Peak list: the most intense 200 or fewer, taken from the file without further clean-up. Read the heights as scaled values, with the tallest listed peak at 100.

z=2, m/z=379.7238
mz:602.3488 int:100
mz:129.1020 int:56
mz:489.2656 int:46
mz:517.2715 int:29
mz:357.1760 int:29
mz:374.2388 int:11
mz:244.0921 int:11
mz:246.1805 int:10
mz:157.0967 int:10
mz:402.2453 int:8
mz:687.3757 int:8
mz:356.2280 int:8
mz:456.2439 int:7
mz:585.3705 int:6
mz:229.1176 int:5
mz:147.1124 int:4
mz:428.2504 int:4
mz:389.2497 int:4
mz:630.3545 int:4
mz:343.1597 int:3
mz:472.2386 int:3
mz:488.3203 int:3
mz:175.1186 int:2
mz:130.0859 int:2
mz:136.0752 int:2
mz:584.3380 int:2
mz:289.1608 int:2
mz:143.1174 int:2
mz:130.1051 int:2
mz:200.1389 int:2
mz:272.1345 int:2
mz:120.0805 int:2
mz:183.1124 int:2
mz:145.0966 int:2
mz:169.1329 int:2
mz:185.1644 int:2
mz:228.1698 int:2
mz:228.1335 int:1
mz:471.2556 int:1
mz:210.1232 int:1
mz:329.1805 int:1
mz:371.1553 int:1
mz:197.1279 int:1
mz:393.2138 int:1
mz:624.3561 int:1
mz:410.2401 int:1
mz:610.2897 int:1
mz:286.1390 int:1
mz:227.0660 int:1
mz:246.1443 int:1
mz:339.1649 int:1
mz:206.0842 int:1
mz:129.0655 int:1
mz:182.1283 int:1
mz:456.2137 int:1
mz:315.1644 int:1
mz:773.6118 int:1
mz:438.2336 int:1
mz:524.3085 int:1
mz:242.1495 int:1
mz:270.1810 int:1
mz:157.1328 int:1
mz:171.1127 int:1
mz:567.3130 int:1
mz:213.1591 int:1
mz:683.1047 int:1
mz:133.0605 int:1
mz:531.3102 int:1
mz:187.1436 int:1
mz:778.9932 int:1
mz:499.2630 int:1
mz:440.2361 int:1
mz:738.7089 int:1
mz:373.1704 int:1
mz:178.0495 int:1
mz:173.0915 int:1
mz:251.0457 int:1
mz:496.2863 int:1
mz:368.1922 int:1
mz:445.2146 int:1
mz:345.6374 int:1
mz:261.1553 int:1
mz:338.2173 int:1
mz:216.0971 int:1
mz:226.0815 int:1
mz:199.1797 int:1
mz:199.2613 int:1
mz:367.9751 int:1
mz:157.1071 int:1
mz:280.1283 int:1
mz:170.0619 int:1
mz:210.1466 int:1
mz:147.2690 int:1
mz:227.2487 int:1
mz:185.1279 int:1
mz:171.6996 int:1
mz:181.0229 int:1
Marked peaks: 129.1020: a2+; 130.0859: y1-NH3+; 130.1051: a2+ isotope; 147.1124: y1+; 157.0967: b2+; 185.1644: internal VI-CO; 200.1389: internal QV-CO; 213.1591: internal VI; 216.0971: internal DQ-CO; 228.1335: internal QV; 228.1698: y2-H2O+; 229.1176: internal ID; 244.0921: internal DQ; 246.1805: y2+; 270.1810: b3+; 343.1597: internal DQV; 356.2280: y3-H2O+; 357.1760: internal IDQ; 374.2388: y3+; 456.2439: internal VIDQ; 471.2556: y4-H2O+; 472.2386: y4-NH3+; 489.2656: y4+; 584.3380: y5-H2O+; 602.3488: y5+
Best match: GVIDQVK (99%)
Elemental formula: C33H59N9O11; Precursor error: -0.5 ppm; Matched intensity: 73%; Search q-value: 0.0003; Organism: Staphylococcus aureus; Measured neutral mass: 757.433 Da; Order not fixed by the main ion series: G1-V2

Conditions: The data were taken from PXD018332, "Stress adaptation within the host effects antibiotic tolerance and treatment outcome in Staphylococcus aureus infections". Species of origin: Staphylococcus aureus. Insoluble protein fraction digested with trypsin by microwave-assisted digestion (60°C, 30 min), dried, dissolved in 0.1% formic acid; nanoAcquity UPLC coupled to Q Exactive, HCD fragmentation. Recorded for this sample: extract: insoluble protein fraction, trypsin digest. Protease: trypsin. For these measurements the instrument was Q Exactive.